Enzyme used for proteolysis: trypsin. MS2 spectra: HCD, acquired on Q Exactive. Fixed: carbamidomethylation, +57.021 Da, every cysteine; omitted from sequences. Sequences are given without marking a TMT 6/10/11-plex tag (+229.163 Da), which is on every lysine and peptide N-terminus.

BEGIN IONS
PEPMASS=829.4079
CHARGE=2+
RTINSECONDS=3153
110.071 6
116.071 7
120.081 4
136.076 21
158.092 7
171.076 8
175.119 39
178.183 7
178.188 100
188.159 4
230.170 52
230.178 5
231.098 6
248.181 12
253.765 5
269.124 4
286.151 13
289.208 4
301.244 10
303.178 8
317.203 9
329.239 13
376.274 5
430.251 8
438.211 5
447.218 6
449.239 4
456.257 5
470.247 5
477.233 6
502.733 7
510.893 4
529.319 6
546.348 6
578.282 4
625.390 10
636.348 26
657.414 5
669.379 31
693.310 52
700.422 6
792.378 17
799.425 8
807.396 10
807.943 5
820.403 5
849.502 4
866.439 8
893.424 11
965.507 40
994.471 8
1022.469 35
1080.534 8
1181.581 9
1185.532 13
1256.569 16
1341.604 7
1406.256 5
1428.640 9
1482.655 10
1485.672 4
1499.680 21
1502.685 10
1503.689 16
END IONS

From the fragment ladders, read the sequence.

The precursor has m/z 829.4079 and charge 2+, which gives a neutral mass of 1656.801 Da.

The y ladder begins at 19.018 (water plus a proton) and is read from the C-terminus:
y1 175.119: +156.101 = R
y2 303.178: +128.059 = Q
y? 636.348: +333.170 = unidentified residues
y? 866.439: +230.091 = a mass that would fit E + T, or M + V
y? 965.507: +99.068 = V
y? 1080.534: +115.027 = D
y? 1181.581: +101.047 = T
y? 1341.604: +160.023 = C(+57.02)
The whole peptide (MH+) lies 316.20 above the last y ion, matching S with the terminal +229.16

b series (read from the N-terminus; start 1.007, a proton):
b1 317.203: +316.196 = S with the terminal +229.16
b2 477.233: +160.030 = C(+57.02)
b3 578.282: +101.049 = T
b4 693.310: +115.028 = D
b5 792.378: +99.068 = V
b6 893.424: +101.046 = T
b7 1022.469: +129.045 = E
b8 1185.532: +163.063 = Y
b9 1256.569: +71.037 = A
What is left from the last b ion to MH+ less water: 383.23 = unidentified residues

The complement of y 303.178 lies 99.07 from b 1256.569: V

Peptide match SCTDVTEYAVQR; calc. mass 1656.798 Da.

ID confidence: 0.99
Matched peaks: 693.310 [b4]; 230.170 [whole tag]; 965.507 [y8]; 175.119 [y1]; 1022.469 [b7]; 636.348 [y5]; 136.076 [Imm-Y]; 792.378 [b5]; 1256.569 [b9]; 286.151 [y2-NH3]; 1185.532 [b8]; 893.424 [b6]; 317.203 [b1]; 1181.581 [y10]; 1080.534 [y9]; 303.178 [y2]; 994.471 [a7]; 866.439 [y7]; 1341.604 [y11]; 158.092 [y1-NH3]; 477.233 [b2]; 231.098 [internal TE]; 820.403 [p-H2O++]; 456.257 [y4-NH3]; 578.282 [b3]; 289.208 [a1]; 449.239 [a2]